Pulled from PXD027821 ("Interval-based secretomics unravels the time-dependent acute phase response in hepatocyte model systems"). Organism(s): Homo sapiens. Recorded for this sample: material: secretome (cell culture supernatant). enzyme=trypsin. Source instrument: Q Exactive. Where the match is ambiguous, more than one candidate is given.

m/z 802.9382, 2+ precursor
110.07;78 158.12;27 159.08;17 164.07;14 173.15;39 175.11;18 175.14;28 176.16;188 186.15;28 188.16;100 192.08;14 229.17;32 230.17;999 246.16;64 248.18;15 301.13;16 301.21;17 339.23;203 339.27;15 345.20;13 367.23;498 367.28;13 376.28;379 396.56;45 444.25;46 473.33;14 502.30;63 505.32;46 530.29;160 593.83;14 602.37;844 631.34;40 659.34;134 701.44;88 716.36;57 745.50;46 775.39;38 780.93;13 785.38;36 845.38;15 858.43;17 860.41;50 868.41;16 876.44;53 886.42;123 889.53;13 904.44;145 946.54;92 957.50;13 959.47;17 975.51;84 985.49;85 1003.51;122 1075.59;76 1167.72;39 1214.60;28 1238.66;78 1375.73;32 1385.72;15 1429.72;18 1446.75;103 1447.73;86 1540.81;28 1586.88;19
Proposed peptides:
1. [TMT6plex]-HYEGSTVPEK[TMT6plex] - 0.99
Modified residues: a TMT 6/10/11-plex tag on the N-terminus and a TMT 6/10/11-plex tag on K10
Mass error: +0.4 ppm
Cleavages seen: 8 of 9
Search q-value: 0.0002
Protein match: Haptoglobin (HP, P00738)
Residues: 312-321
Taxon: Homo sapiens
Measured neutral mass: 1603.862 Da
Order taken from the database: S5-T6
Fragment ions:
  376.28 y1 +K[TMT6plex]
  505.32 y2 +E
  602.37 y3 +P
  701.44 y4 +V
  946.54 y7 +GST
  1075.59 y8 +E
  1238.66 y9 +Y
  367.23 b1 +[TMT6plex]-H
  530.29 b2 +Y
  659.34 b3 +E
  716.36 b4 +G
  904.44 b6 +ST
  1003.51 b7 +V
  785.38 b5-H2O
  886.42 b6-H2O
  985.49 b7-H2O
  339.23 a1
  502.30 a2
  631.34 a3
  876.44 a6
  975.51 a7
  110.07 immonium H
  230.17 tag ion